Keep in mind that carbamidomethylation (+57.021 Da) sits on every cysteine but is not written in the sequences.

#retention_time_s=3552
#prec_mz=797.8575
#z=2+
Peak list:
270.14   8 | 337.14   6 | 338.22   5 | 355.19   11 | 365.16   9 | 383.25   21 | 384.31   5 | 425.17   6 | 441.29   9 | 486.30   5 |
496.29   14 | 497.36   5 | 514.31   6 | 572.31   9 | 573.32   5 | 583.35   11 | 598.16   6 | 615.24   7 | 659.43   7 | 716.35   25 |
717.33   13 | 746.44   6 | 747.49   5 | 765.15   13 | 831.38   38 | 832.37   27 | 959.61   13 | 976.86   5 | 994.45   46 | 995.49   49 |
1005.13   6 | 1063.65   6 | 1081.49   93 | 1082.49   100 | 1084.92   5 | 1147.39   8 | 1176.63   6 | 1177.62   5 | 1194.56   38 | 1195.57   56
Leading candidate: EASILSYDGSMYMK (prob. 60%) / EATVLSYDGSMYMK (prob. 25%) / EATVLSYDGSM(ox)FMK (prob. 10%)
Peaks accounted for (top candidate): 441.29 y3 | 572.31 y4 | 659.43 y5 | 716.35 y6 | 831.38 y7 | 994.45 y8 | 1081.49 y9 | 1194.56 y10 | 514.31 b5 | 1176.63 y10-H2O | 270.14 b3-H2O | 383.25 b4-H2O | 496.29 b5-H2O | 583.35 b6-H2O | 746.44 b7-H2O | 486.30 a5 | 995.49 a10 | 384.31 b4-H2O isotope | 497.36 b5-H2O isotope | 717.33 y6 isotope | 832.37 y7 isotope

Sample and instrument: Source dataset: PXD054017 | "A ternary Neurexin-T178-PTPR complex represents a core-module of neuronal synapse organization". Species in the dataset: Mus musculus and Rattus norvegicus. Sample details: material: brain membrane fraction; treatment: affinity purification with anti-NRX1-3; method: Orbitrap Elite, CID top10. Protease for the digest: trypsin. Precursor fragmentation: CID. MS2 resolution: low (0.5 m/z tolerance).